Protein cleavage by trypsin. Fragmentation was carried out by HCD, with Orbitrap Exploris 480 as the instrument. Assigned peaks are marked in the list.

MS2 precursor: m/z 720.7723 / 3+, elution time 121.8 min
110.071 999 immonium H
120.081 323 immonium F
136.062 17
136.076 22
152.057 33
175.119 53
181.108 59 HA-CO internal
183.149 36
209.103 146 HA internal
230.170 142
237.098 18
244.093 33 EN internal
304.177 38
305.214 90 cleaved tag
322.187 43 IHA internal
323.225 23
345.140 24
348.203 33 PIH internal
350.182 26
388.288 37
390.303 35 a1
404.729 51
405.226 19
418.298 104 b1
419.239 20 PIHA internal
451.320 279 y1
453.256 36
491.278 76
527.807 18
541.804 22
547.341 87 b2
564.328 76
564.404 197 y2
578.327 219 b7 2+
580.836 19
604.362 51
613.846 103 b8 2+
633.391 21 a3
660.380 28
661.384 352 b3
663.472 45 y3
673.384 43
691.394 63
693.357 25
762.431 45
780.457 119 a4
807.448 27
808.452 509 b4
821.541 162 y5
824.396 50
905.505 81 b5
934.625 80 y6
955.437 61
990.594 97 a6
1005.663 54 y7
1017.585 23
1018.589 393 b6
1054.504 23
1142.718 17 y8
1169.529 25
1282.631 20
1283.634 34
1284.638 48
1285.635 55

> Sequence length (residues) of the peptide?
Its length is 14 residues.

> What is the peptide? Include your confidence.
* [TMTpro]-LENFPIHAITGVLK[TMTpro], high, 99%

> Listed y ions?
y1, y2, y3, y5, y6, y7 and y8.